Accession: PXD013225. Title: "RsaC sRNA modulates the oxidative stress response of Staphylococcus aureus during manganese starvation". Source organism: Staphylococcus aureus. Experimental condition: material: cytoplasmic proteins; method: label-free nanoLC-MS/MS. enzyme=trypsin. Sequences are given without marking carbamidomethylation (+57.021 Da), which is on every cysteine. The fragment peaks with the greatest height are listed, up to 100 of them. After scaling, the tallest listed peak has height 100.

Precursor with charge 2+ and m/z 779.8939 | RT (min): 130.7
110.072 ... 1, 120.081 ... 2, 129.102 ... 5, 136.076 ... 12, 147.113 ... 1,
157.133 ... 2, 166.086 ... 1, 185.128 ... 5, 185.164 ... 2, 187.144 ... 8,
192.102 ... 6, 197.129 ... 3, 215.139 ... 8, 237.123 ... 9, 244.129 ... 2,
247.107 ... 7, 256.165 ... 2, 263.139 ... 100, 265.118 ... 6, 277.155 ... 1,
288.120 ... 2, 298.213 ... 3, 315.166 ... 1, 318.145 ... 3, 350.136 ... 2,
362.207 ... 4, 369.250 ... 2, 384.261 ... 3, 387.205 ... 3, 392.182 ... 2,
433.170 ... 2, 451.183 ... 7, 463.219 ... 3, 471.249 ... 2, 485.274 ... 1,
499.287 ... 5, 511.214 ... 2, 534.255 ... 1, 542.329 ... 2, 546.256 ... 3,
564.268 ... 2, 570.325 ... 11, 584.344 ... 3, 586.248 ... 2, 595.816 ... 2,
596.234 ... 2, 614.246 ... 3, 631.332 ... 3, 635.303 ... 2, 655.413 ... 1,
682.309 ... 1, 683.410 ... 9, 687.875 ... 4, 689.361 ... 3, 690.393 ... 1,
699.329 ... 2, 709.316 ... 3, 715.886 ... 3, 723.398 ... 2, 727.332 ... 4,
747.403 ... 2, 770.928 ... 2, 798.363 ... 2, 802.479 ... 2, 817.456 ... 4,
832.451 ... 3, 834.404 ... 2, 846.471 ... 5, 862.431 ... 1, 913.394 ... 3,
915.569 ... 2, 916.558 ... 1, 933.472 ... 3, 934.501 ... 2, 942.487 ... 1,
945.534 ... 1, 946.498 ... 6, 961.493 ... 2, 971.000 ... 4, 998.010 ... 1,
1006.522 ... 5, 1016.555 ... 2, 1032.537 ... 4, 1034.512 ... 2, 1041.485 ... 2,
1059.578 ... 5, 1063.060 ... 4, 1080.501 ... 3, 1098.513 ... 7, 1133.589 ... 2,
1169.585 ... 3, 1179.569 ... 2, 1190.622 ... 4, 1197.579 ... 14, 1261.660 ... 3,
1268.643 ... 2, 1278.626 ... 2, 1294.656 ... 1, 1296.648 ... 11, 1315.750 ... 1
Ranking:
1) YTADYLADKGVVPF, 99%
Theoretical neutral mass: 1557.7715 Da | Species: Staphylococcus aureus | Measured neutral mass: 1557.773 Da
Marked peaks:
imm. F: 120.081
imm. Y: 136.076
internal LA-CO: 157.133
y1: 166.086
internal LA: 185.128
internal VP: 197.129
a2: 237.123
internal DK: 244.129
b2-H2O: 247.107
internal GVV: 256.165
y2: 263.139
b2: 265.118
internal YL: 277.155
internal TAD: 288.120
internal ADK: 315.166
b3-H2O: 318.145
internal ADY: 350.136
y3: 362.207
internal KGVV: 384.261
internal DYL: 392.182
b4-H2O: 433.170
b4: 451.183
internal ADYL: 463.219
a5: 586.248
b5-H2O: 596.234
b5: 614.246
y13-H2O++: 689.361
b6-H2O: 709.316
b6: 727.332
b7: 798.363
y8: 832.451
b8: 913.394
y9: 945.534
b9: 1041.485
b10-H2O: 1080.501
b10: 1098.513
a11: 1169.585
b11-H2O: 1179.569
b11: 1197.579
a12: 1268.643
b12-H2O: 1278.626
y12: 1294.656
b12: 1296.648